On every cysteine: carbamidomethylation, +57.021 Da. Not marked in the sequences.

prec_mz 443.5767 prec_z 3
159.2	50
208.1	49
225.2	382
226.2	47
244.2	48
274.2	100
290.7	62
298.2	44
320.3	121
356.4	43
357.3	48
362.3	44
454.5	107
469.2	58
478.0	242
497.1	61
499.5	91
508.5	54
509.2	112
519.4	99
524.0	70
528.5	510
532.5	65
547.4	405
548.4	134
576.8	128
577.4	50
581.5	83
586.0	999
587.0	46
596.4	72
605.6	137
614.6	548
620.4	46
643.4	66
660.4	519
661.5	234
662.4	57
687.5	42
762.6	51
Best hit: TGDTVTGTVRPPK
Match confidence: almost certain
Mods: none | Chemical formula: C56H97N17O20 | Explained intensity: 49% | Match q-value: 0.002 | Protein: Transcription termination factor Rho (rho, A0A1Z3NDS0) | Position in protein: 240-252 | Organism: Bdellovibrio bacteriovorus | Measured neutral mass: 1327.708 Da
Fragment assignments:
159.2	50 b(2)
208.1	49 ?
225.2	382 ?
226.2	47 ?
244.2	48 y(2)
274.2	100 b(3)
290.7	62 ?
298.2	44 ?
320.3	121 ?
356.4	43 ?
357.3	48 b(4)-H2O
362.3	44 ?
454.5	107 ?
469.2	58 ?
478.0	242 y(9)²⁺
497.1	61 ?
499.5	91 ?
508.5	54 ?
509.2	112 ?
519.4	99 y(10)-H2O²⁺
524.0	70 ?
528.5	510 y(10)²⁺
532.5	65 ?
547.4	405 ?
548.4	134 ?
576.8	128 y(11)-H2O²⁺
577.4	50 ?
581.5	83 ?
586.0	999 y(11)²⁺
587.0	46 ?
596.4	72 y(5)
605.6	137 y(12)-H2O²⁺
614.6	548 y(12)²⁺
620.4	46 ?
643.4	66 ?
660.4	519 ?
661.5	234 ?
662.4	57 ?
687.5	42 ?
762.6	51 ?

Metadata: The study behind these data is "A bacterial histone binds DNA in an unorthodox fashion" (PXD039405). The sample: organism: Bdellovibrio bacteriovorus; material: cells; extract: sucrose gradient top fraction (soluble cytosolic proteins); method: LTQ Orbitrap Velos, CID, 120 min stepped gradient. Proteolysis was carried out with trypsin. The fragmentation method was CID. The fragment scans are low resolution (about ±0.5 m/z).